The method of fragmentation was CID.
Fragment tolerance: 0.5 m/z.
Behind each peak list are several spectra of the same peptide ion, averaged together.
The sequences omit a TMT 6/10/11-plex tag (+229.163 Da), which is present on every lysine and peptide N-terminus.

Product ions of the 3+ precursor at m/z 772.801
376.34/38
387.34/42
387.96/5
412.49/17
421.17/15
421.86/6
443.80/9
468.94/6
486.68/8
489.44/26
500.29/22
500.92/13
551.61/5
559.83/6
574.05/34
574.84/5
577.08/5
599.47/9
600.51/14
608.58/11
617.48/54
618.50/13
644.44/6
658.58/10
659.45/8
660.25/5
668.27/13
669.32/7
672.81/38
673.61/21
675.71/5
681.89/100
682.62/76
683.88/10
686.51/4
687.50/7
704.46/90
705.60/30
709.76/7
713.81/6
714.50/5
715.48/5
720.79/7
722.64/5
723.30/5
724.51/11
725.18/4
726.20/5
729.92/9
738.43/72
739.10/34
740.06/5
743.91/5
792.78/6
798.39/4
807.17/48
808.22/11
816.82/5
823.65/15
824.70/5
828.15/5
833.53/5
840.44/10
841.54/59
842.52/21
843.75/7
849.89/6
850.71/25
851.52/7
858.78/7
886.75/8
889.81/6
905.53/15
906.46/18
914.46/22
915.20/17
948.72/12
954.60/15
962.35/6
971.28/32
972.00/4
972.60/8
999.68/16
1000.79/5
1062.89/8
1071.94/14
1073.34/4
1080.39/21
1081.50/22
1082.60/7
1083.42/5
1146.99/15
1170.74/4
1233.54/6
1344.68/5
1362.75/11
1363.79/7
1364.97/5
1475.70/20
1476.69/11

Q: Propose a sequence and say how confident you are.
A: KADLIFSEIHSQIK [high]

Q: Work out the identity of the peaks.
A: y1 376.34, b3^2 387.34, b4^2 443.80, y2 489.44, b5^2 500.29, b6^2 574.05, y3-H2O 599.47, y3-NH3 600.51, b7-H2O^2 608.58, y3 617.48, y3 M+1 618.50, b2 658.58, b8^2 681.89, y4-H2O 686.51, y4-NH3 687.50, y4 704.46, y4 M+1 705.60, b9^2 738.43, b10^2 807.17, y5 841.54, y5 M+1 842.52, b11^2 850.71, b4 886.75, b12-H2O^2 905.53, b12^2 914.46, y6 954.60, b13^2 971.28, b5 999.68, b5 M+1 1000.79, y8 1170.74, b8 1362.75, b8 M+1 1363.79

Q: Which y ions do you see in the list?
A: y1, y2, y3, y4, y5, y6 and y8.

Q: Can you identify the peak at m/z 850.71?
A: The ion observed at m/z 850.71 is b11^2. It represents the first 11 residues (KADLIFSEIHS), charge 2+.